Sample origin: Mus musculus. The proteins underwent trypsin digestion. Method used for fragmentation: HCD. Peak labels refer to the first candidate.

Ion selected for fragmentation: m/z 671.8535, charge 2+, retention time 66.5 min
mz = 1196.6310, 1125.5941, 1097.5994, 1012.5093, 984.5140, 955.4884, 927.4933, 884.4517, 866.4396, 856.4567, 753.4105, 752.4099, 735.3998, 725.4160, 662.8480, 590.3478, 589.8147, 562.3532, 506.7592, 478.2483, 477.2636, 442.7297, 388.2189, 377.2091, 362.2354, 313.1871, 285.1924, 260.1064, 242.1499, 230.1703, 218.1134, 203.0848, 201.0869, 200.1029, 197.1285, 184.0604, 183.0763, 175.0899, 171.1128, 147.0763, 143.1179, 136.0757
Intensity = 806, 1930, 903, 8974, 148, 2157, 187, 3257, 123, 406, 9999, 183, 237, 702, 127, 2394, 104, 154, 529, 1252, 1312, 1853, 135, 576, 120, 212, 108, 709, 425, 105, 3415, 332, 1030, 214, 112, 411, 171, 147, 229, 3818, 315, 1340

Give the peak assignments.
ion	m/z
y1	147.0763
y2	218.1134
y4	388.2189
y8	866.4396
b1	362.2354
b2	477.2636
b3	590.3478
b4	753.4105
b5	884.4517
b6	955.4884
b7	1012.5093
b8	1125.5941
b9	1196.6310
y2-H2O	200.1029
y2-NH3	201.0869
y3-H2O	313.1871
b4-H2O	735.3998
a3	562.3532
a4	725.4160
a5	856.4567
a6	927.4933
a7	984.5140
a8	1097.5994
precursor-H2O++	662.8480
internal GL-CO	143.1179
internal GL	171.1128
internal MA-CO	175.0899
internal MA	203.0848
internal AGL	242.1499
internal MAG	260.1064
Imm-Y	136.0757

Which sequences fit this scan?
[TMTpro]-GDLYMAGLAQ
Match probability: 99%

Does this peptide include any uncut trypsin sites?
None present.

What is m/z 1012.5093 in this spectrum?
m/z 1012.5093 corresponds to b7, i.e. the first 7 residues (GDLYMAG), charge 1+.

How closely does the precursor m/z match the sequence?
Referenced to the computed m/z of 671.8534, the error is +0.1 ppm.